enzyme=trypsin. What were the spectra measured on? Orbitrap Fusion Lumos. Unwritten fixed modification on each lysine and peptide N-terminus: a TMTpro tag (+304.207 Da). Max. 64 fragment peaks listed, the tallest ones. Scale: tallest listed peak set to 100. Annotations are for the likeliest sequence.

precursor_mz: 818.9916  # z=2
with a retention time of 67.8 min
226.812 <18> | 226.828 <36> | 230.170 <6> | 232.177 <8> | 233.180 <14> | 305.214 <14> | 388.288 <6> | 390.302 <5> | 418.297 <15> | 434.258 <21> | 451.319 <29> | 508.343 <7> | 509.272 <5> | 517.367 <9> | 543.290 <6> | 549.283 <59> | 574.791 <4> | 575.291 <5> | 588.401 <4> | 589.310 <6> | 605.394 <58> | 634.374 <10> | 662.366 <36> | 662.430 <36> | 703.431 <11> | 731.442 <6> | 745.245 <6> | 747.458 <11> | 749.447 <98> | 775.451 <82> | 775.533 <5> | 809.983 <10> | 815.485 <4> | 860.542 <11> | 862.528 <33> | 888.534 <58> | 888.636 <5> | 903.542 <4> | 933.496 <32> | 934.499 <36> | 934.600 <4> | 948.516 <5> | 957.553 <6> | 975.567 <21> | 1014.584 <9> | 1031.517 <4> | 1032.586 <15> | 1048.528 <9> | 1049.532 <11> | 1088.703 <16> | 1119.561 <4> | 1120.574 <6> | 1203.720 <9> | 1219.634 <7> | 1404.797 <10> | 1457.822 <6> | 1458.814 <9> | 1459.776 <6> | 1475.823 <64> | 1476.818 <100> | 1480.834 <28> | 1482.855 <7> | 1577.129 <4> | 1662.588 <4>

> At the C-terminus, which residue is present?
Lysine, K.

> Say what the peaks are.
749.447 y5, 775.451 b4, 549.283 b2, 605.394 y3, 888.534 b5, 662.366 b3, 862.528 y6, 451.319 y1, 434.258 b1, 975.567 b6, 1088.703 y8, 1032.586 b7, 305.214 tag ion, 747.458 a4, 860.542 a5, 809.983 precursor-H2O 2+, 634.374 a3, 1203.720 y9, 1014.584 b7-H2O, 508.343 y2, 957.553 b6-H2O, 731.442 y5-H2O

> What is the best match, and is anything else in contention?
EDLLISGPGK
Assignment confidence: almost certain, 99%
Not ruled out: none
Looks chimeric with: LVADSITSQLER/2 at m/z 818.46, with 517.367 b2, 588.401 b3, 703.431 b4, 903.542 b6, 933.496 y8, 1048.528 y9, 1119.561 y10